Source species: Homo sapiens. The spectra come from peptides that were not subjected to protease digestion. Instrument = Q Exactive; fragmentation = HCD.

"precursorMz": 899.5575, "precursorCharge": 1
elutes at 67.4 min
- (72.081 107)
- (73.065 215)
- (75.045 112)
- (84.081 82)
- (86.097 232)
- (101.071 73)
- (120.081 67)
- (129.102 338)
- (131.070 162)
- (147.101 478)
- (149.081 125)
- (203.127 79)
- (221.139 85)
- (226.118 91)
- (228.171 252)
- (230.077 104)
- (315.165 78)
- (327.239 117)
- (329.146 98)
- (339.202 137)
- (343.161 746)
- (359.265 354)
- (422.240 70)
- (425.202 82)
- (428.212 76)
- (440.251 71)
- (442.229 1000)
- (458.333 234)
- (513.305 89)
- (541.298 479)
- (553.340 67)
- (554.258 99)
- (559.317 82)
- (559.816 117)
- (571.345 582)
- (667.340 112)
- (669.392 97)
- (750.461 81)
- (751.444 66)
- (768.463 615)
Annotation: 359.27 y3, 458.33 y4, 230.08 b2, 343.16 b3, 442.23 b4, 541.30 b5, 669.39 b6, 768.46 b7, 425.20 b4-NH3, 315.17 a3, 513.31 a5, 228.17 int VK, 327.24 int VVK, 72.08 V immonium, 84.08 K-NH3 immonium, 86.10 L/I immonium
Best hit: NDIVVKVL
Conf.: confident
Mods: none
Molecular formula: C41H74N10O12
Calculated monoisotopic mass: 898.5488 Da
Precursor error: +1.6 ppm
Cleavages seen: 6 of 7
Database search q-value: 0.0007
Protein match: Scaffold protein ILK (ILK, Q13418)
Position in protein: 215-222